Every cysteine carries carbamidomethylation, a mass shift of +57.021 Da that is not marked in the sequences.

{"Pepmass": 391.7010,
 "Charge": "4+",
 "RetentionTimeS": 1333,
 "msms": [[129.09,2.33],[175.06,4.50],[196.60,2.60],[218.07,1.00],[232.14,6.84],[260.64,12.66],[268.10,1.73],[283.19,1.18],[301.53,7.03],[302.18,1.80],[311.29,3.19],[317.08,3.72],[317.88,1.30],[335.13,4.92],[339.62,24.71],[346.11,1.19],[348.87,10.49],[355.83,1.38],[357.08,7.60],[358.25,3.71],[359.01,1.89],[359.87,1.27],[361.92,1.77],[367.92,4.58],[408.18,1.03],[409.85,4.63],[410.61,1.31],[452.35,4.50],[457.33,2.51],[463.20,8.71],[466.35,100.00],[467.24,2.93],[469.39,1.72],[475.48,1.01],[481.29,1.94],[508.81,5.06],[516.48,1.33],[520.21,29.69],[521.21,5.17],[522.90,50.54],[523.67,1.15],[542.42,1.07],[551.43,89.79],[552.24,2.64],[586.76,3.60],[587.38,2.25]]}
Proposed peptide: RSHSVHGGLLGAGCR
Conf.: 0.99
Could also be: none
Elemental formula: C63H106N26O19S | Calculated monoisotopic mass: 1562.7848 Da | Precursor mass error: -6.3 ppm | Bonds covered: 7 of 14 | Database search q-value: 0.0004 | Order not fixed by the main ion series: R1-G8
Peak identities: 466.35 b9^2 | 551.43 b11^2 | 522.90 b10^2 | 520.21 y5 | 260.64 y5^2 | 348.87 b10^3 | 463.20 y4 | 521.21 y5 iso1 | 335.13 y2 | 409.85 b8^2 | 175.06 y1 | 586.76 b12^2 | 196.60 y3^2 | 129.09 a1

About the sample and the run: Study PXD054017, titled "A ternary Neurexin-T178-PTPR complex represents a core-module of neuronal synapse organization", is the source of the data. Organisms in this study: Mus musculus and Rattus norvegicus. Protein cleavage by trypsin. Fragmentation: CID. The fragment scans are low resolution (about ±0.5 m/z).